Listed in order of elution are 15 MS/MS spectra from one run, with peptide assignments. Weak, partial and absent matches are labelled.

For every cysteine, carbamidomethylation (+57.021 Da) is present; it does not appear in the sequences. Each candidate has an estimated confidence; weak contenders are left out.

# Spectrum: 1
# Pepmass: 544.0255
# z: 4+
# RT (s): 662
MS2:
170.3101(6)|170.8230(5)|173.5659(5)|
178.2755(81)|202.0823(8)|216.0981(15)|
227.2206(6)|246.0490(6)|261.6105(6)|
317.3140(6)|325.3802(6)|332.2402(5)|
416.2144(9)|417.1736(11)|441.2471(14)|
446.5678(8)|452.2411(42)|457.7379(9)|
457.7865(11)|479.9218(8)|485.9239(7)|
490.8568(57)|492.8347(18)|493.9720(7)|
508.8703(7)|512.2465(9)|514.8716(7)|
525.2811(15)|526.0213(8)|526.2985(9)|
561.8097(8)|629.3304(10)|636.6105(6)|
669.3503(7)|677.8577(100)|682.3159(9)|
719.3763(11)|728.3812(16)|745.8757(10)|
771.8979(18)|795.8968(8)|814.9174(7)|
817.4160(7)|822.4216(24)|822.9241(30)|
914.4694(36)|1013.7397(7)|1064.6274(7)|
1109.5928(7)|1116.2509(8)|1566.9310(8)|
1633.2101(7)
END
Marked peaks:
y7 817.42
y8 +P 914.47
y8^2+ 457.74
y11^2+ +TNK 629.33
y12^2+ +P 677.86
y12^3+ 452.24
y13^2+ +T 728.38
y13^3+ 485.92
y14^2+ +S 771.90
y15^2+ +T 822.42
b2 +NT 216.10
b4 +SN 417.17
y12-NH3^2+ 669.35
y13-H2O^2+ 719.38
b5-H2O 512.25
internal-SN 202.08
internal-TSNI 416.21
internal-PTNK 441.25
y15^2+ iso1 822.92
Putative peptide: NTSNITSTPTNKPPENSSKR (fairly high)

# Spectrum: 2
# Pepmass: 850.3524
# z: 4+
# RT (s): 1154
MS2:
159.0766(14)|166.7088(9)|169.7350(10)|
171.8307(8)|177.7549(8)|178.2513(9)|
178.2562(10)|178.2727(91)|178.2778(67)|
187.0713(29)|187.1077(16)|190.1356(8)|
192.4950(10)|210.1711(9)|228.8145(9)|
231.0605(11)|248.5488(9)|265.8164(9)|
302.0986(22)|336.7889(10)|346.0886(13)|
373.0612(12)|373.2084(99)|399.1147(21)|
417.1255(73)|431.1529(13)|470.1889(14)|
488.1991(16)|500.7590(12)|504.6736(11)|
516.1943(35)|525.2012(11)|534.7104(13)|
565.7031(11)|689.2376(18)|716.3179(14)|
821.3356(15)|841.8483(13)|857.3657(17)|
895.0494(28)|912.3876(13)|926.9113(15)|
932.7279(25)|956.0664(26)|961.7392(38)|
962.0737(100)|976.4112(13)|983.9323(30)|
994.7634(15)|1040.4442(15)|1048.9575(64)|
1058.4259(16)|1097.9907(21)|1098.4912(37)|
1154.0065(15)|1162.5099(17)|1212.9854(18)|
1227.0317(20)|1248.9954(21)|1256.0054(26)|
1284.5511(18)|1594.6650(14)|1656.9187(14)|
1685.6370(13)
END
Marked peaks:
y3 +PEK 373.21
y3^2+ 187.11
y17^2+ 926.91
y18^2+ +N 983.93
y20^2+ +VE 1097.99
y21^2+ +E 1162.51
y22^2+ +E 1227.03
y23^2+ +D 1284.55
y25^3+ +NN 932.73
y26^3+ +S 961.74
y27^3+ +V 994.76
b2 +AD 187.07
b3 +D 302.10
b4 +D 417.13
b5 +V 516.19
y21-NH3^2+ 1154.01
b4-H2O 399.11
a2 159.08
a5 488.20
internal-DDD 346.09
internal-SNND 431.15
y26^3+ iso1 962.07
y20^2+ iso1 1098.49
Putative peptide: ADDDVSNNDEEVENGLDHGNSNDRNNADPEK (fairly high)

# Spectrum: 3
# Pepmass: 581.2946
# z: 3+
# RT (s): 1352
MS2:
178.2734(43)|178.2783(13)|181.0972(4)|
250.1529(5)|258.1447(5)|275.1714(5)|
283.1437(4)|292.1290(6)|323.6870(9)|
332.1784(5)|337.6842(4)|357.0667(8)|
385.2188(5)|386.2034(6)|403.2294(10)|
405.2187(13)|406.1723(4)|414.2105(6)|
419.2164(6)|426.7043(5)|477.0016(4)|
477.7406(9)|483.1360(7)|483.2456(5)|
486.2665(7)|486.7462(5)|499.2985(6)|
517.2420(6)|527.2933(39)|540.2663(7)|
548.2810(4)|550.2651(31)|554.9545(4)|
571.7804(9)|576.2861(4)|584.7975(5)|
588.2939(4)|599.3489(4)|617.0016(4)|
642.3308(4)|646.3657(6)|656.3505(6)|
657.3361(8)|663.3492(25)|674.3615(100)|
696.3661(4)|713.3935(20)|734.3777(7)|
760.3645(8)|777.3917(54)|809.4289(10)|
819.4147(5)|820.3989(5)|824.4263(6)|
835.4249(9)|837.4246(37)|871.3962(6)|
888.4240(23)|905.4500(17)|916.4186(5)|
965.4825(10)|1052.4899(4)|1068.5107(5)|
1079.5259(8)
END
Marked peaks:
y2 +QK 275.17
y3 +Q 403.23
y4 +M(+15.99) 550.27
y5 +L 663.35
y5^2+ 332.18
y6 +N 777.39
y7 +Q 905.45
y8 +Y 1068.51
b3 +QRE 414.21
b4 +I 527.29
b5 +F 674.36
b5^2+ 337.68
b6 +Y 837.42
b6^2+ 419.22
b7 +Q 965.48
b7^2+ 483.25
b8 +N 1079.53
b8^2+ 540.27
y2-NH3 258.14
y3-H2O 385.22
y3-NH3 386.20
y4-CH4SO 486.27
y5-CH4SO 599.35
y6-CH4SO 713.39
y6-NH3 760.36
y7-NH3 888.42
b5-H2O 656.35
b5-NH3 657.34
b6-H2O 819.41
b6-NH3 820.40
b9-NH3^2+ 588.29
a4 499.30
a5 646.37
a6 809.43
internal-YQ 292.13
internal-YQN 406.17
internal-LM(+15.99)QQ 517.24
Putative peptide: QREIFYQNLM(+15.99)QQK (high)

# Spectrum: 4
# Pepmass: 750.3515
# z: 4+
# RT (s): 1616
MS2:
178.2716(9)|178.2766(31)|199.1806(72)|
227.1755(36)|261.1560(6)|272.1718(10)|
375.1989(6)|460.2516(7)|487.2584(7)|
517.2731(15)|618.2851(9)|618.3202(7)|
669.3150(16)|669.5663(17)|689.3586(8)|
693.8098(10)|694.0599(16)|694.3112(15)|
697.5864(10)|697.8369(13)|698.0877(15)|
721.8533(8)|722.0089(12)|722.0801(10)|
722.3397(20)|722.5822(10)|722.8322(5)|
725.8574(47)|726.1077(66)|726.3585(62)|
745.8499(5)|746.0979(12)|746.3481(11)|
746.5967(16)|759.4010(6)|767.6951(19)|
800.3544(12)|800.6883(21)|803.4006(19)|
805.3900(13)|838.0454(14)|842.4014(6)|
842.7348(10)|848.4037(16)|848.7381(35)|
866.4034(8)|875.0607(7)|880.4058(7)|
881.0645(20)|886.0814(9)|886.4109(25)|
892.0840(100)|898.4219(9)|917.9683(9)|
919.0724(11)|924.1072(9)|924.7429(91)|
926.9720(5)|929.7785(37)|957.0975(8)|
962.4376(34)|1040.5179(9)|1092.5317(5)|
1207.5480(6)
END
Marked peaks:
y2 +NK 261.16
y3 +N 375.20
y5 +NE 618.29
y19^3+ 800.35
y20^3+ +I 838.05
y21^3+ +E 881.06
y22^3+ +M 924.74
y22^4+ 693.81
y23^3+ +L 962.44
y23^4+ 722.08
b2 +IL 227.18
b4 +ME 487.26
a2 199.18
precursor-H3PO4^4+ 725.86
precursor-H2O^4+ 745.85
precursor-NH3^4+ 746.10
y22^4+ iso1 694.06
y22^4+ iso2 694.31
precursor-H3PO4^4+ iso1 726.11
precursor-H3PO4^4+ iso2 726.36
precursor-NH3^4+ iso1 746.35
precursor-NH3^4+ iso2 746.60
y19^3+ iso1 800.69
Putative peptide: ILMEIHGT(+79.97)RHNLRDLENEENENNK (fairly high)

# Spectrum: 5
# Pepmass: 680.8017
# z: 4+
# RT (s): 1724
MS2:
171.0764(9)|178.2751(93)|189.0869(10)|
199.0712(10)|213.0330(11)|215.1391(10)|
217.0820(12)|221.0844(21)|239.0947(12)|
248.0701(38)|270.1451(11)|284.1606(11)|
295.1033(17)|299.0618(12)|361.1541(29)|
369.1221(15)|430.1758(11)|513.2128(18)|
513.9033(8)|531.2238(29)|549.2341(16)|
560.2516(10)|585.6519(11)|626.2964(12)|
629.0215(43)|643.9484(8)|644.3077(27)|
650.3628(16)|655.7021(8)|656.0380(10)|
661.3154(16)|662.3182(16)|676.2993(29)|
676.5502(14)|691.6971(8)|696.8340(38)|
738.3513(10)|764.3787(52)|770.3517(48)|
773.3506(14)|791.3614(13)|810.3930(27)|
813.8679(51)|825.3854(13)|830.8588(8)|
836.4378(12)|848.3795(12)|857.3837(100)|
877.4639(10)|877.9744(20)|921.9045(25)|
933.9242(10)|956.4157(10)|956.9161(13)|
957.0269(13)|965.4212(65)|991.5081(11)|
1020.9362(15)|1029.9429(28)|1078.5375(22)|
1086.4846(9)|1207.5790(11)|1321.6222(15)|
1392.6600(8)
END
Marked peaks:
y7 764.38
y8 +I 877.46
y9 +N 991.51
y10 +S 1078.54
y11 +E 1207.58
y12 +N 1321.62
y12^2+ 661.32
y13 +A 1392.66
y13^2+ 696.83
y14^2+ +M(+15.99) 770.35
y14^3+ 513.90
y15^2+ +S 813.87
y16^2+ +S 857.38
y17^2+ +E 921.90
y18^2+ +S 965.42
y18^3+ 643.95
y19^2+ +E 1029.94
y20^2+ +I 1086.48
b2 +SC 248.07
b3 +L 361.15
b5 +ST 549.23
b6 +I 662.32
b7 +E 791.36
y14-CH4SO^2+ 738.35
y16-CH4SO^2+ 825.39
y16-H2O^2+ 848.38
y18-H2O^2+ 956.42
y18-NH3^2+ 956.92
y19-H2O^2+ 1020.94
b4-H2O 430.18
b5-H2O 531.22
b6-H2O 644.31
b7-H2O 773.35
precursor-H2O^4+ 676.30
precursor-NH3^4+ 676.55
internal-ST-H2O 171.08
internal-ST 189.09
internal-ES-H2O 199.07
internal-TI 215.14
internal-ES 217.08
Putative peptide: SCLSTIESESSM(+15.99)ANESNIGDESTKK (high)

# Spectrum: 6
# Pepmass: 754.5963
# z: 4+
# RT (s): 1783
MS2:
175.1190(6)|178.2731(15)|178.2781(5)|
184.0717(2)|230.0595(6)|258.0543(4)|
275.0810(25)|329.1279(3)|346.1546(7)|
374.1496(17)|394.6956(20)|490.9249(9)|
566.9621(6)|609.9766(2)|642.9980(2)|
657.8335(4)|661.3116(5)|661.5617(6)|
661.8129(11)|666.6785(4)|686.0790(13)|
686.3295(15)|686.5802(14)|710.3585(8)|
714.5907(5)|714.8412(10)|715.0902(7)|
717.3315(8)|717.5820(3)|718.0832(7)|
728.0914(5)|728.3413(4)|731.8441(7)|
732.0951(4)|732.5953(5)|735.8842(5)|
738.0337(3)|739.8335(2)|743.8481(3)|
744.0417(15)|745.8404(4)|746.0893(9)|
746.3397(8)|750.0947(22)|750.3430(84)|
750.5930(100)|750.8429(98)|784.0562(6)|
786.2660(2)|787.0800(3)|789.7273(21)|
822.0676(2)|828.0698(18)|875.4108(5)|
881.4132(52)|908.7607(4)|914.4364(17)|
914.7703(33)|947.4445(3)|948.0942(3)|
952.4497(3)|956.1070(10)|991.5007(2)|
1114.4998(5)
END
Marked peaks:
y1 +R 175.12
y6^2+ 394.70
y11^2+ 657.83
y12^2+ +R 735.88
y12^3+ 490.92
y14^3+ +ID 566.96
y15^3+ +E 609.98
y16^3+ +V 643.00
y17^3+ +A 666.68
y18^3+ +M 710.36
y19^3+ +T 744.04
y20^3+ +H 789.73
y21^3+ +D 828.07
y22^3+ +C 881.41
y22^4+ 661.31
y23^3+ +V 914.44
y23^4+ 686.08
y24^3+ +N 952.45
y24^4+ 714.59
b2 +CN 275.08
b3 +V 374.15
b6 +CDH 786.27
b19^2+ 1114.50
b2-NH3 258.05
a3 346.15
precursor-H2O^4+ 750.09
precursor-NH3^4+ 750.34
y22^4+ iso1 661.56
y22^4+ iso2 661.81
y23^4+ iso1 686.33
y23^4+ iso2 686.58
y24^4+ iso1 714.84
y24^4+ iso2 715.09
precursor-NH3^4+ iso1 750.59
precursor-NH3^4+ iso2 750.84
y23^3+ iso1 914.77
Putative peptide: CNVCDHTMAVEIDRGVIQEPARCER (high)

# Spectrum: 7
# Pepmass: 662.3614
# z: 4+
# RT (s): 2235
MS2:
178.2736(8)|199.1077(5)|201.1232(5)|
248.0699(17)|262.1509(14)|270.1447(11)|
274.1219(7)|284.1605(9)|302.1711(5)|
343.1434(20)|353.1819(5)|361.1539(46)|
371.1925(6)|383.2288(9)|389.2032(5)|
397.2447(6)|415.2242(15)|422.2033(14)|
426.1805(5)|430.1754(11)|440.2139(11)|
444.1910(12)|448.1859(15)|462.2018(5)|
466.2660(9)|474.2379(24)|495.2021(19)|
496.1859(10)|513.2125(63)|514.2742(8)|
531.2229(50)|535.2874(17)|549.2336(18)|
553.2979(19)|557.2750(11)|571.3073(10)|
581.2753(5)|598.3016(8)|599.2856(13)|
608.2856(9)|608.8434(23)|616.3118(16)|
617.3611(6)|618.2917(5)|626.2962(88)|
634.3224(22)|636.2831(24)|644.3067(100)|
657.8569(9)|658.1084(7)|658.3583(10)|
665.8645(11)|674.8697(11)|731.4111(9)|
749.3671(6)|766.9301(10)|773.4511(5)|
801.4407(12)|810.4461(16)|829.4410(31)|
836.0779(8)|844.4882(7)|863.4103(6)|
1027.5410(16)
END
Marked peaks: -
Putative peptide: unknown

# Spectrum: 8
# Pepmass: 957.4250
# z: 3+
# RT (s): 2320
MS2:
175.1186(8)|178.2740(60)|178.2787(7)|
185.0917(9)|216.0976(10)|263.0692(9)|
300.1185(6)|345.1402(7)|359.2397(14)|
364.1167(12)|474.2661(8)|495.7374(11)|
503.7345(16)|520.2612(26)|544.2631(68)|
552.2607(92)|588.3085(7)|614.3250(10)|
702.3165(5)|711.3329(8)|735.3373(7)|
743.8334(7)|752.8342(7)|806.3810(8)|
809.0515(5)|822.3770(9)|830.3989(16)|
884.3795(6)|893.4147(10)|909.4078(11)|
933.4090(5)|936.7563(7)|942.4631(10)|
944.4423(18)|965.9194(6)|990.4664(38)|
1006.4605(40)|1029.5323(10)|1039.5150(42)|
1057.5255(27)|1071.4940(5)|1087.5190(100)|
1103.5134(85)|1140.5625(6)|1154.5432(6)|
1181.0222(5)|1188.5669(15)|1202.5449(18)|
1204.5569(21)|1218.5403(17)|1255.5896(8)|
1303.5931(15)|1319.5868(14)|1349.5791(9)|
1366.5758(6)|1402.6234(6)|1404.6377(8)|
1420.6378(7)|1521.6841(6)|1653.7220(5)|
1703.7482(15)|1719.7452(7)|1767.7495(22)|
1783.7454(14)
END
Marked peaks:
y1 +R 175.12
y3 +AL 359.24
y4 +D 474.27
y5 +N 588.31
y6 +M(+15.99) 735.34
y7 +S 822.38
y8 +S 909.41
y9 +P 1006.46
y9^2+ 503.73
y10 +P 1103.51
y10^2+ 552.26
y11 +D 1218.54
y12 +M 1349.58
b2 +TN 216.10
b3 +E 345.14
b5 +IR 614.33
b7 +SE 830.40
b8 +N 944.44
b9 +L 1057.53
b10 +M(+15.99) 1204.56
b11 +D 1319.59
b12 +T 1420.64
b13 +T 1521.68
b15 +MD 1767.75
b15^2+ 884.38
y9-CH4SO 942.46
y11-CH4SO 1154.54
b9-H2O 1039.52
b9-H2O^2+ 520.26
b10-CH4SO 1140.56
b11-CH4SO 1255.59
b12-H2O 1402.62
b13-NH3^2+ 752.83
b15-CH4SO 1703.75
a9 1029.53
internal-PS 185.09
internal-M(+15.99)D 263.07
internal-M(+15.99)DT 364.12
Putative peptide: TNEIRSENLM(+15.99)DTTMDPPSSM(+15.99)NDALR (fairly high)

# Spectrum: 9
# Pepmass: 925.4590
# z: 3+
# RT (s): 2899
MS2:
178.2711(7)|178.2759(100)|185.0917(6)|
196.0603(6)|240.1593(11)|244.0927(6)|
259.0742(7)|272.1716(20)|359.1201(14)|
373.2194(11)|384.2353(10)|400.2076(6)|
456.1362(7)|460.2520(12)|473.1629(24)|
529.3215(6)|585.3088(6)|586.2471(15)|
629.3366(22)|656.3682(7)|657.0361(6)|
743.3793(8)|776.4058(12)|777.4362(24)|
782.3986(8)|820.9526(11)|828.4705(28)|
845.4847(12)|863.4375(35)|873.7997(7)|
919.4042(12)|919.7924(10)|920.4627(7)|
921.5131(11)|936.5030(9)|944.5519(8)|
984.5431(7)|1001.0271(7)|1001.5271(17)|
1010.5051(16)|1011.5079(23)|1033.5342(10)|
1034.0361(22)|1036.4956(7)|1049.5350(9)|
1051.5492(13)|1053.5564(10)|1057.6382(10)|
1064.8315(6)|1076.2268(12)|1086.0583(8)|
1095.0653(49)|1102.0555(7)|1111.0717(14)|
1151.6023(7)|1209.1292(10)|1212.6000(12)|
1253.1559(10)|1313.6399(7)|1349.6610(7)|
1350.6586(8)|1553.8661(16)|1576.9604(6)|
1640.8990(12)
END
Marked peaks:
y8 845.48
y9 +V 944.55
y10 +L 1057.64
y10^2+ 529.32
y15 1553.87
y15^2+ 777.44
y16 +S 1640.90
y16^2+ 820.95
y19^2+ +CSL 1001.03
y20^2+ +T 1051.55
y21^2+ +S 1095.07
y22^2+ +I 1151.60
b3 +DDQ 359.12
b4 +N 473.16
b5 +I 586.25
y21-H2O^2+ 1086.06
b4-NH3 456.14
precursor-NH3^3+ 919.79
Putative peptide: DDQNISTCSLSPDGQVLVVGRPSTTK (fairly high)

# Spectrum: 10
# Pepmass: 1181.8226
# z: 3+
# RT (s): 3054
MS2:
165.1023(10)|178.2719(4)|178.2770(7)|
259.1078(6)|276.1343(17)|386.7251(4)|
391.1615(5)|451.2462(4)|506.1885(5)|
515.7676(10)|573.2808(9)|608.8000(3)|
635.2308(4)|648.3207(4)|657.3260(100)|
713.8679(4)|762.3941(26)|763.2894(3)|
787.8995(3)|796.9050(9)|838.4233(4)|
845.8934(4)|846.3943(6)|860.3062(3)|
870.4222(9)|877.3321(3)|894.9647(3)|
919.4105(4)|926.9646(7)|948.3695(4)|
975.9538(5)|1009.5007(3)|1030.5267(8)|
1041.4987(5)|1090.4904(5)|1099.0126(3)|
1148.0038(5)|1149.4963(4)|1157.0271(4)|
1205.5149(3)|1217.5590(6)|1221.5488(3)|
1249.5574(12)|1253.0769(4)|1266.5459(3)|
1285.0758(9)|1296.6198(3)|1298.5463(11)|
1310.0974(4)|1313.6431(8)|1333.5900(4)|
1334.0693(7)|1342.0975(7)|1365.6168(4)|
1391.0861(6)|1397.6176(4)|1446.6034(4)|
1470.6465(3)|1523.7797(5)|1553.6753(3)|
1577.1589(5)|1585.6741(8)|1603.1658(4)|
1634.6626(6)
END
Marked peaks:
y6^2+ 386.73
y7^2+ +E 451.25
y8 +E 1030.53
y8^2+ 515.77
y9^2+ +D 573.28
y10^2+ +A 608.80
y11 +P 1313.64
y11^2+ 657.33
y12^2+ +L 713.87
y13 +P 1523.78
y13^2+ 762.39
y14^2+ +S(+79.97) 845.89
y15^2+ +M(+15.99) 919.41
y16^2+ +I 975.95
y18^2+ +ND 1090.49
y19^2+ +D 1148.00
y20^2+ +D 1205.51
y22^2+ +GE 1298.55
y23^2+ +A 1334.07
y24^2+ +N 1391.09
y27^2+ +DEQ 1577.16
y28^2+ +D 1634.66
b2 +FQ 276.13
b3 +D 391.16
b4 +D 506.19
b5 +E 635.23
b6 +Q 763.29
b7 +N 877.33
b8 +A 948.37
y11-NH3 1296.62
y11-H2O^2+ 648.32
y14-H3PO4^2+ 796.91
y15-H3PO4^2+ 870.42
y16-H3PO4^2+ 926.96
y18-H3PO4^2+ 1041.50
y19-H3PO4^2+ 1099.01
y22-H3PO4^2+ 1249.56
y22-CH4SO^2+ 1266.55
y23-H3PO4^2+ 1285.08
y24-H3PO4^2+ 1342.10
y25-NH3^2+ 1446.60
y26-H3PO4^2+ 1470.65
y28-H3PO4^2+ 1585.67
b2-NH3 259.11
b7-NH3 860.31
y14^2+ iso1 846.39
Putative peptide: FQDDEQNAGEDDNDIM(+15.99)S(+79.97)PLPADEEAELQRR (high)

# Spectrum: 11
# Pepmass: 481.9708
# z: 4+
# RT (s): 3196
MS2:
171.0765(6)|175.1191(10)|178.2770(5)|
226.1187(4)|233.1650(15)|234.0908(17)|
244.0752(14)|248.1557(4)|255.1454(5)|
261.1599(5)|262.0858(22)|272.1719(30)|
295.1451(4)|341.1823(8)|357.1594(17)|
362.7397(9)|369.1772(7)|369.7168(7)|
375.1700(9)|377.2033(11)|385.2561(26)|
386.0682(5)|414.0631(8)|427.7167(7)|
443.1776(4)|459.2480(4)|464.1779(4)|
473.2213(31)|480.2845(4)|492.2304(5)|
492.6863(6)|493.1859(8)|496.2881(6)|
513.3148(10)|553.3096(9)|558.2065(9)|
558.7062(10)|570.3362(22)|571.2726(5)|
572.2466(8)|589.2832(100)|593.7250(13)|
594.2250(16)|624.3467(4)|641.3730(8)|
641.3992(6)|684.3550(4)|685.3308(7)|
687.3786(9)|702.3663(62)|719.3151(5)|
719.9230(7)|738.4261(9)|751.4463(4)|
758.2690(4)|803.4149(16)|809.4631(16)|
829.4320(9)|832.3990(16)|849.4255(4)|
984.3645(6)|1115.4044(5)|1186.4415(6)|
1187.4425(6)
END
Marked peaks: -
Putative peptide: unassigned

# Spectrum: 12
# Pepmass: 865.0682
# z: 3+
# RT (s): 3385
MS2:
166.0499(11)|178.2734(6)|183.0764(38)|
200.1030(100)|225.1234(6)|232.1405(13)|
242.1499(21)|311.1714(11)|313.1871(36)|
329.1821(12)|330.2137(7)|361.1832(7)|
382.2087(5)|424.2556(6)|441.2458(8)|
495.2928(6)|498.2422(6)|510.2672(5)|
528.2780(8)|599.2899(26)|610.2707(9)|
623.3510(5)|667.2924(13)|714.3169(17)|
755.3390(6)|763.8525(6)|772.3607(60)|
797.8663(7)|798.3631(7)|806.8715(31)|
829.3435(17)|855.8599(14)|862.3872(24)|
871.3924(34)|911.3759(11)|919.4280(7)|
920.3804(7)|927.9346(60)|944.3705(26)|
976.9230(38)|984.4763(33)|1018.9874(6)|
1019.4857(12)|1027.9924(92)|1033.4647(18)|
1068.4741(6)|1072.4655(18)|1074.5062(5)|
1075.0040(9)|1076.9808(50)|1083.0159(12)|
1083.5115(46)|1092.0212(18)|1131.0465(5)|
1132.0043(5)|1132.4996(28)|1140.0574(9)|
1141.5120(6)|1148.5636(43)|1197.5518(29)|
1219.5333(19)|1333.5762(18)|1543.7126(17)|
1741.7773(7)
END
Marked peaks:
y2 +GR 232.14
y3 +E 361.18
y4 +H 498.24
y5 +T 599.29
y6 +D 714.32
y7 +D 829.34
y8 +D 944.37
y9 +K 1072.47
y10 +F 1219.53
y10^2+ 610.27
y11 +N 1333.58
y11^2+ 667.29
y13 +PL 1543.71
y13^2+ 772.36
y14^2+ +S(+79.97) 855.86
y15^2+ +E 920.38
y16^2+ +I 976.92
y17^2+ +I 1033.46
y18^2+ +S 1076.98
y20^2+ +LQ 1197.55
b2 +AQ 200.10
b3 +L 313.19
b4 +Q 441.25
b5 +S 528.28
y13-NH3^2+ 763.85
y14-H3PO4^2+ 806.87
y15-H3PO4 1741.78
y15-H3PO4^2+ 871.39
y15-H2O^2+ 911.38
y16-H3PO4^2+ 927.93
y17-H3PO4^2+ 984.48
y18-H3PO4^2+ 1027.99
y18-NH3^2+ 1068.47
y19-H3PO4^2+ 1092.02
y19-H2O^2+ 1132.00
y19-NH3^2+ 1132.50
y20-H3PO4^2+ 1148.56
b2-NH3 183.08
b5-H2O 510.27
b6-H2O 623.35
internal-QL 242.15
internal-LQS-H2O 311.17
internal-LQS 329.18
Putative peptide: AQLQSIIES(+79.97)PLNFKDDDTHEGR (high)

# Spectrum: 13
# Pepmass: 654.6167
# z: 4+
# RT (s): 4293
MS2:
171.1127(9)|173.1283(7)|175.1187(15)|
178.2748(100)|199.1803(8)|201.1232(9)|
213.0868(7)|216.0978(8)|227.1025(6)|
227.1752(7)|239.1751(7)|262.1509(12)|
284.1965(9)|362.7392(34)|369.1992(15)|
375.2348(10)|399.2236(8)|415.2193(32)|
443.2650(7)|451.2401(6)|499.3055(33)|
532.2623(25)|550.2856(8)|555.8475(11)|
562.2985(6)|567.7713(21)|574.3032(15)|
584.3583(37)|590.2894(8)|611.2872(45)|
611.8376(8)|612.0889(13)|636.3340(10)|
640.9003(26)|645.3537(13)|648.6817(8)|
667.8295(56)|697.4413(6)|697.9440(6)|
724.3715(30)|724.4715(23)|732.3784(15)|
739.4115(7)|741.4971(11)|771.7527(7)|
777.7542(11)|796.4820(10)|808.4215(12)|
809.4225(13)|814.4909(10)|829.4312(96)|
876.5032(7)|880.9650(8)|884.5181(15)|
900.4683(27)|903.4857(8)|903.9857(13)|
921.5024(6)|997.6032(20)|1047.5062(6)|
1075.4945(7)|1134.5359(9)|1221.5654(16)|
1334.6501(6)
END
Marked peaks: -
Putative peptide: none found

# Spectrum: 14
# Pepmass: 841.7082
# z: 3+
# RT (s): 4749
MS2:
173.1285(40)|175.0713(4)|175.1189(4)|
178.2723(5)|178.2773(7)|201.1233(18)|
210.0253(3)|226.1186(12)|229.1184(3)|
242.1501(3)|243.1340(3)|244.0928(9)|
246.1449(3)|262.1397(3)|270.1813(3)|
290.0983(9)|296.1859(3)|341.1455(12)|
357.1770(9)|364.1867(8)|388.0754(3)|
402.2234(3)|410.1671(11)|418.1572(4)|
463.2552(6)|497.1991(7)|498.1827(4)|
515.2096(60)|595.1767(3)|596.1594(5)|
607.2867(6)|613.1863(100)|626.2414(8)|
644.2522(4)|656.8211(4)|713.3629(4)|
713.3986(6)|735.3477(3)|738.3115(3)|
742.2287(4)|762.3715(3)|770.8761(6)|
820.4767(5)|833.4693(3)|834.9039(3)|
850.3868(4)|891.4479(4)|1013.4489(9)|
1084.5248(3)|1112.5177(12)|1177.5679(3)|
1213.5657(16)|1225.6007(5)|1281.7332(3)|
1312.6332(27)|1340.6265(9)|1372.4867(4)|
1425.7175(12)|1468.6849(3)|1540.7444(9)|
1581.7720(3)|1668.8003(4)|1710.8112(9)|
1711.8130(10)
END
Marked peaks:
y3 +DS(+79.97)S 388.08
y5 +PQ 613.19
y6 +E 742.23
b2 +TV 201.12
b3 +Y 364.19
b4 +V 463.26
b6 +IH 713.40
b9 +PNC 1084.52
b10 +E 1213.57
b10^2+ 607.29
b11 +V 1312.63
b11^2+ 656.82
b12 +L 1425.72
b12^2+ 713.36
b13 +D 1540.74
b13^2+ 770.88
b14 +Q 1668.80
b14^2+ 834.90
b15^2+ +L 891.45
y2-H3PO4 175.07
y3-H3PO4 290.10
y4-H3PO4 418.16
y5-H3PO4 515.21
y5-H2O 595.18
y5-NH3 596.16
y6-H3PO4 644.25
a2 173.13
internal-PQ 226.12
internal-EV 229.12
internal-QL 242.15
internal-LE 243.13
internal-DQ 244.09
internal-PQD 341.15
internal-LDQ 357.18
Putative peptide: TVYVIHPNCEVLDQLEPQDS(+79.97)S (fairly high); else TVYVIHPNCEVLDQLEPQDSS(+79.97) (very low)
The fragments leave the site open.

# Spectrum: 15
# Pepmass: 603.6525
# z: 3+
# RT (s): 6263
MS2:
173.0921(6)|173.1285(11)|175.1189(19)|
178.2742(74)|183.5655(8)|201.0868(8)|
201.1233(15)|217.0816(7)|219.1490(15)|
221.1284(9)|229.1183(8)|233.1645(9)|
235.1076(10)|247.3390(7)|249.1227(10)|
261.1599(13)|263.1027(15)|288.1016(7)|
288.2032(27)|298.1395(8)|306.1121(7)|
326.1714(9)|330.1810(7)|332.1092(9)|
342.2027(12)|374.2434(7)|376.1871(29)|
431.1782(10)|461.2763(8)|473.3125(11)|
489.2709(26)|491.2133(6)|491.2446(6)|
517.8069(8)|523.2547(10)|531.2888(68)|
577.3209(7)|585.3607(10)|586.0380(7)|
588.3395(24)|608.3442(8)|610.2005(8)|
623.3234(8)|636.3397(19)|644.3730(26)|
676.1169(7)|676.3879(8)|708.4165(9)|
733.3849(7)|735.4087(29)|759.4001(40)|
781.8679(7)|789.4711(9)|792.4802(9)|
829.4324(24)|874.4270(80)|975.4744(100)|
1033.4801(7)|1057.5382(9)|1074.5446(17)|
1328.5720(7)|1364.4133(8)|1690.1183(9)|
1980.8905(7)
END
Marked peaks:
y1 +R 175.12
y2 +I 288.20
y4 +NE 531.29
y5 +I 644.37
y6 +D 759.40
y7 +D 874.43
y8 +T 975.47
y9 +V 1074.54
b2 +FD 263.10
b3 +L 376.19
b4 +L 489.27
b5 +F 636.34
b6 +V 735.41
a2 235.11
a4 461.28
a5 608.34
internal-VT-CO 173.13
internal-VT 201.12
internal-TD 217.08
internal-DL 229.12
internal-LF-CO 233.16
internal-LF 261.16
internal-TDD 332.11
internal-DLL 342.20
internal-LLF 374.24
internal-VTDD 431.18
internal-LLFV 473.31
Putative peptide: FDLLFVVTDDINEIR (high)

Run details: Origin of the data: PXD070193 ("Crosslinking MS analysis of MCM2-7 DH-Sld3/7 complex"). Sample from Saccharomyces cerevisiae. Digested with trypsin. What were the spectra measured on? Orbitrap Fusion Lumos.